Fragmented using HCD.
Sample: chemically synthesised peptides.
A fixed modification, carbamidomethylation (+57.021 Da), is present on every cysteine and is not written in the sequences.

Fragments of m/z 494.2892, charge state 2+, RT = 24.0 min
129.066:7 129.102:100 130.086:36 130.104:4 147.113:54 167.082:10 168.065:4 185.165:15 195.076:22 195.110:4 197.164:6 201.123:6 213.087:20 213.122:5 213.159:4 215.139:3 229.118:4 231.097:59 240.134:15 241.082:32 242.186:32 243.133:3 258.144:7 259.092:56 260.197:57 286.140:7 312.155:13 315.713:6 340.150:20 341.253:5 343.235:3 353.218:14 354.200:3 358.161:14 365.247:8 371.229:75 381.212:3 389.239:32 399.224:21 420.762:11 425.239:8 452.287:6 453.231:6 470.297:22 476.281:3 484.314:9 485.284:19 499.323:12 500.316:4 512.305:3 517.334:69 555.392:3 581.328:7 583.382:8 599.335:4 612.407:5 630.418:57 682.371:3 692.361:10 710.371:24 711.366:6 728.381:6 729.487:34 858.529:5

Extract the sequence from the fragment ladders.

The neutral mass calculated from the precursor m/z 494.2892 and charge 2+ is 986.564 Da.

From a start of water plus a proton (19.018), the y ions read from the C-terminal end:
y1 147.113: +128.095 = K
y2 260.197: +113.084 = L/I
y3 389.239: +129.042 = E
y4 517.334: +128.095 = K
y5 630.418: +113.084 = L/I
y6 729.487: +99.069 = V
y7 858.529: +129.042 = E
Delta mass, final y ion to intact peptide (MH+): 129.04 = E

The b-ion series, read from the N-terminus, with a start of 1.007 (one proton):
b2 259.092: +258.085 = a mass that would fit E + E
b3 358.161: +99.069 = V
b5 599.335: +241.174 = a gap that may be K + L/I (this step gives no order)
b6 728.381: +129.046 = E
What remains between the final b ion and the whole peptide (MH+, less water)? 241.18 = a gap that may be K + L/I (this step gives no order)

Assigned peptide EEVIKELK, theoretical mass 986.565 Da. Note that the steps do not separate L from I.

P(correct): 0.99
Assignments:
y1	147.113
y2	260.197
y3	389.239
y4	517.334
y5	630.418
y5^2	315.713
y6	729.487
y6^2	365.247
y7	858.529
b2	259.092
b3	358.161
b5	599.335
b6	728.381
y1-18	129.102
y1-17	130.086
y2-18	242.186
y3-18	371.229
y4-18	499.323
y5-18	612.407
y7-18^2	420.762
b2-18	241.082
b3-18	340.150
b4-18	453.231
b5-18	581.328
b6-18	710.371
a2	231.097
precursor-18^2	485.284
internal-VI-28	185.165
internal-EV-28	201.123
internal-VI	213.159
internal-EL-28	215.139
internal-EV	229.118
internal-KE-18	240.134
internal-EL	243.133
internal-KE	258.144
internal-VIK	341.253
internal-EVIK	470.297
internal-IKEL	484.314
y1-18+i	130.104